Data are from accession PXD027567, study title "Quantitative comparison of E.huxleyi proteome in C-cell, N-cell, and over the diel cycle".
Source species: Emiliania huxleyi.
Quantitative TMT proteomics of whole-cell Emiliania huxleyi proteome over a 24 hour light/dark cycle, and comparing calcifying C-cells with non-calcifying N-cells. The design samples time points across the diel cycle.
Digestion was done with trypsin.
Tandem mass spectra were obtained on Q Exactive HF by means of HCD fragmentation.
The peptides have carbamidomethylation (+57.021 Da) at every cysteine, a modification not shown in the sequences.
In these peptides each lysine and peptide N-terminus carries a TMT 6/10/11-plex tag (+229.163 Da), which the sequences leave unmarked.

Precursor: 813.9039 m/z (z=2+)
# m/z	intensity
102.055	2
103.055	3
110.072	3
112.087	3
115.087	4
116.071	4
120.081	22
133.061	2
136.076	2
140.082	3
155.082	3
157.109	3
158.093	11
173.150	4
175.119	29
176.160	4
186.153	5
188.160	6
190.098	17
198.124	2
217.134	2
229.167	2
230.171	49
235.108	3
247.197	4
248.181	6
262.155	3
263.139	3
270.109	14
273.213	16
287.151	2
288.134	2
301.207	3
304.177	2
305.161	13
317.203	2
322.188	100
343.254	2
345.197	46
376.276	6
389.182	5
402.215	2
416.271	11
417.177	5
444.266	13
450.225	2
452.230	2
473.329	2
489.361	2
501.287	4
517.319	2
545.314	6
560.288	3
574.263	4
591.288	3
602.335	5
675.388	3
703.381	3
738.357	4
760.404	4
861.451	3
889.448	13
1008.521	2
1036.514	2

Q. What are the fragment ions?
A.
175.119: y_1 +R
322.188: y_2 +F
591.288: y_5 +PGD
738.357: y_6 +F
345.197: b_1 +D
444.266: b_2 +V
545.314: b_3 +T
602.335: b_4 +G
703.381: b_5 +T
760.404: b_6 +G
889.448: b_7 +E
1036.514: b_8 +F
157.109: y_1-H2O
158.093: y_1-NH3
304.177: y_2-H2O
305.161: y_2-NH3
574.263: y_5-NH3
317.203: a_1
416.271: a_2
517.319: a_3
675.388: a_5
861.451: a_7
1008.521: a_8
155.082: int(PG)
270.109: int(PGD)
417.177: int(FPGD)
102.055: imm. E
112.087: imm. R-NH3
120.081: imm. F
230.171: cleaved tag

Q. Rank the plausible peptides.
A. DVTGTGEFPGDFR, near certain

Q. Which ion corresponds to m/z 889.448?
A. That peak, m/z 889.448, is b_7: the first 7 residues (DVTGTGE), charge 1+.

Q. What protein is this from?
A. Light harvesting protein (EHUX00137_LOCUS12763, A0A7S3S2B9), residues 194 to 206; it is shared, with other genes numbering 3.

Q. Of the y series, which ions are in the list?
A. y1, y2, y5 and y6.